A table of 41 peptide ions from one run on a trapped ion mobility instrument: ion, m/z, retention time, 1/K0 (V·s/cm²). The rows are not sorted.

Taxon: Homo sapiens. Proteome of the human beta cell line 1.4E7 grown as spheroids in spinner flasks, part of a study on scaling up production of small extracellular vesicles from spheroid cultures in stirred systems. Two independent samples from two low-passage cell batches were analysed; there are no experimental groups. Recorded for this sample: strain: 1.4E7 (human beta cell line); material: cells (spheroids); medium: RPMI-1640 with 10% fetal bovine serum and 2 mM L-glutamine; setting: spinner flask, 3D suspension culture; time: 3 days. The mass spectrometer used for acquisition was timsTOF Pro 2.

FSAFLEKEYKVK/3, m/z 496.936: 21.2 min, 1/K0 0.762
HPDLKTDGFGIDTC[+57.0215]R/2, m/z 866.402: 20.0 min, 1/K0 1.082
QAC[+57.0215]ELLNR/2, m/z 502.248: 25.3 min, 1/K0 0.838
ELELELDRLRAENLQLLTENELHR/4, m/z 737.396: 38.2 min, 1/K0 0.940
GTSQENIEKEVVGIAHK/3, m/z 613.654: 24.7 min, 1/K0 0.869
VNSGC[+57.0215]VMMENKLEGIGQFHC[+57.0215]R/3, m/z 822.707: 28.8 min, 1/K0 1.047
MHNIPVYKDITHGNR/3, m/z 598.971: 14.8 min, 1/K0 0.855
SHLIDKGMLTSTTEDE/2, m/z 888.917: 19.8 min, 1/K0 1.087
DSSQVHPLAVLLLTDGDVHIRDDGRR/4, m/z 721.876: 36.0 min, 1/K0 0.943
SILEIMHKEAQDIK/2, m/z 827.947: 31.1 min, 1/K0 1.105
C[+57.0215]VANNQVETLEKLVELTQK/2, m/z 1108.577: 41.5 min, 1/K0 1.238
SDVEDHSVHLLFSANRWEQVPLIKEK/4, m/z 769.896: 33.7 min, 1/K0 0.970
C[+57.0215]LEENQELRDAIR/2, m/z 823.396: 20.1 min, 1/K0 1.073
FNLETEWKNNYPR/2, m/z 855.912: 29.0 min, 1/K0 1.117
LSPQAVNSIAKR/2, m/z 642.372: 15.2 min, 1/K0 0.969
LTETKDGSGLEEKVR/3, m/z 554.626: 10.1 min, 1/K0 0.851
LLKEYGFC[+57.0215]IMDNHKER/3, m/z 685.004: 23.0 min, 1/K0 0.881
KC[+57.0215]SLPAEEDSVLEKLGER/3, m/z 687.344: 29.5 min, 1/K0 0.989
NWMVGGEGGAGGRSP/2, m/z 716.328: 20.9 min, 1/K0 0.945
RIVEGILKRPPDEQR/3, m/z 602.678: 13.5 min, 1/K0 0.852
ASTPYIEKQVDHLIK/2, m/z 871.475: 26.4 min, 1/K0 1.145
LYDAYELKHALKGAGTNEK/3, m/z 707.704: 20.7 min, 1/K0 0.959
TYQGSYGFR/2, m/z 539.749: 15.9 min, 1/K0 0.834
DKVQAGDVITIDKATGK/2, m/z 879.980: 17.8 min, 1/K0 1.081
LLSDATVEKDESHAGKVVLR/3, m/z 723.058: 17.8 min, 1/K0 0.963
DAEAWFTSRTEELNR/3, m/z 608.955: 30.6 min, 1/K0 0.842
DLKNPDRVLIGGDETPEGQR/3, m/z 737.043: 20.4 min, 1/K0 0.895
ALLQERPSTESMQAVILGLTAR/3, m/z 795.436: 41.0 min, 1/K0 1.036
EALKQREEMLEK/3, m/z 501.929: 10.6 min, 1/K0 0.765
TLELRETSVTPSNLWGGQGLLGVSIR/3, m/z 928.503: 40.4 min, 1/K0 0.998
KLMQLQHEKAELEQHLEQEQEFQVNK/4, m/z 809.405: 27.5 min, 1/K0 0.973
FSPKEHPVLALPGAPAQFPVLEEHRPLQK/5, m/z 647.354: 32.5 min, 1/K0 0.923
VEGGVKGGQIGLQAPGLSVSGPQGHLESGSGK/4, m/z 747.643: 25.7 min, 1/K0 1.000
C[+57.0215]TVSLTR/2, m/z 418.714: 11.1 min, 1/K0 0.760
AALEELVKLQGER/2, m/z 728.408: 30.4 min, 1/K0 1.037
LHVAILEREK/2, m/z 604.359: 17.0 min, 1/K0 0.946
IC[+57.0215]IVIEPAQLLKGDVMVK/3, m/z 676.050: 40.4 min, 1/K0 0.951
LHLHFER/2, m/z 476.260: 14.2 min, 1/K0 0.818
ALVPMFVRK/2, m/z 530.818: 26.4 min, 1/K0 0.866
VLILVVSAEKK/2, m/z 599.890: 26.4 min, 1/K0 0.951
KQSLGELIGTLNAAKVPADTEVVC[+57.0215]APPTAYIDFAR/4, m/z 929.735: 40.5 min, 1/K0 1.071